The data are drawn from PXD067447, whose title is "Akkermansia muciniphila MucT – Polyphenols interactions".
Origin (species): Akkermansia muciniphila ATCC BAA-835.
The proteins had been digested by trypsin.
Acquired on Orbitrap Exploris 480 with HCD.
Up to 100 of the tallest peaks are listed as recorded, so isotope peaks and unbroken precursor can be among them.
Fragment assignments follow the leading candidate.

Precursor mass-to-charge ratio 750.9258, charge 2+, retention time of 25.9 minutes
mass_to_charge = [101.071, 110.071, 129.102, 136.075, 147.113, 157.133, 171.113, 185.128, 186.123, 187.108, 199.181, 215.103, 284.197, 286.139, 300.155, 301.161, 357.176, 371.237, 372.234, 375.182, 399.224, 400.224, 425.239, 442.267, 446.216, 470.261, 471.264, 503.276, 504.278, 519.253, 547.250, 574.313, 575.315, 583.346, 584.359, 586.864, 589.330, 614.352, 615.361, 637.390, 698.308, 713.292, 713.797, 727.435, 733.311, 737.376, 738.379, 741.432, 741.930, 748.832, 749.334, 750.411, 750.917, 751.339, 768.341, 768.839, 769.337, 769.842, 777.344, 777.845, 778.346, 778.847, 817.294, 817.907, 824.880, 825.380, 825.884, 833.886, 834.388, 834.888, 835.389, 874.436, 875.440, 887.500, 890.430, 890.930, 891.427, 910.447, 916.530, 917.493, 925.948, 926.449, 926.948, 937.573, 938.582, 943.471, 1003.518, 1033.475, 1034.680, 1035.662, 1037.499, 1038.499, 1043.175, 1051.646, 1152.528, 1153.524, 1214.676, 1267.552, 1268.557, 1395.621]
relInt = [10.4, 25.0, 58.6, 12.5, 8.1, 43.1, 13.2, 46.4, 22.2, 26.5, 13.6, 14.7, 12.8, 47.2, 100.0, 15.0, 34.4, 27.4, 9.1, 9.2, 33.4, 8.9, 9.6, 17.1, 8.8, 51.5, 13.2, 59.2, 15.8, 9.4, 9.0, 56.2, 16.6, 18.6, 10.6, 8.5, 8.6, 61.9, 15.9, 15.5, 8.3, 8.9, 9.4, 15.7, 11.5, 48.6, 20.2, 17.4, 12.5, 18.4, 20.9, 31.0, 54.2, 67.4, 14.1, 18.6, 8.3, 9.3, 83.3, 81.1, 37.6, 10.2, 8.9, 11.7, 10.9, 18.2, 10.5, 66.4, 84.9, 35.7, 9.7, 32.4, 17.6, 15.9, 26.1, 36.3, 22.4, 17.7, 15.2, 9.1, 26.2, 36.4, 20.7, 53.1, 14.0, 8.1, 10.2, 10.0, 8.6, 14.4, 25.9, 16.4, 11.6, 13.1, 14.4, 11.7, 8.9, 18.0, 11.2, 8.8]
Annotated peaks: 147.113 [y1+], 614.352 [y5+], 727.435 [y6+], 937.573 [y8+], 1214.676 [y10+], 186.123 [b2+], 887.500 [b8+], 129.102 [y1-H2O+], 547.250 [b5-NH3+], 101.071 [immonium Q], 136.075 [immonium Y], 938.582 [y8+ isotope]
Putative IDs:
* GKTYNPLLPQIEK (90%)
PTMs: none; Calculated mass: 1499.8348 Da; Precursor mass error: +1.5 ppm; Explained intensity: 12%; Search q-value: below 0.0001; Protein: Aldo/keto reductase (Amuc_1807, B2UN14); Residues: 222-234
Looks chimeric with: LADVAIIGTQDDYHYAPCRK (3+), giving 185.128 [b2+], 300.155 [b3+], 399.224 [b4+], 470.261 [b5+], 503.276 [y4+], 574.313 [y5+], 583.346 [b6+], 737.376 [y6+], 874.436 [y7+], 1037.499 [y8+], 1152.528 [y9+], 1267.552 [y10+]